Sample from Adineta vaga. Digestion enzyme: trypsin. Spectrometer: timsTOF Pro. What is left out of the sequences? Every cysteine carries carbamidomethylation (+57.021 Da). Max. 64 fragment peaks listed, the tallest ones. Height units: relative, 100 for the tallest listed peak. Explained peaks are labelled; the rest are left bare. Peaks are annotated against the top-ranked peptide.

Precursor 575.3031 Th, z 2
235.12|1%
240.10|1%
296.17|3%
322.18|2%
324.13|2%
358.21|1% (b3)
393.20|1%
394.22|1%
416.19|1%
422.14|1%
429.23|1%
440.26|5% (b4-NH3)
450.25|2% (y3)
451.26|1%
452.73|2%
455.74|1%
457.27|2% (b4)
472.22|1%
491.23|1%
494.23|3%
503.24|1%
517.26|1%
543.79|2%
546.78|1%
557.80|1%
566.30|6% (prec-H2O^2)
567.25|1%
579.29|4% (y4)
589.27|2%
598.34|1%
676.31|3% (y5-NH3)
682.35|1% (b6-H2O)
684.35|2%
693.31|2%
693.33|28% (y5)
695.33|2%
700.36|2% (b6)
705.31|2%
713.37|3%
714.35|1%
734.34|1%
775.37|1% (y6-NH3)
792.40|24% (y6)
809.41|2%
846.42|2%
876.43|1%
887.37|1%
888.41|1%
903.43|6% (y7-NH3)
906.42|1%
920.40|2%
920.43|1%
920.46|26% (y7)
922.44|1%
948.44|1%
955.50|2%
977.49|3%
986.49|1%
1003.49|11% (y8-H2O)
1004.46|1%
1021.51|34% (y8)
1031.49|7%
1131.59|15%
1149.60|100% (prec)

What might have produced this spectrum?
KTQVNEQFR
Assignment confidence: confident, 99%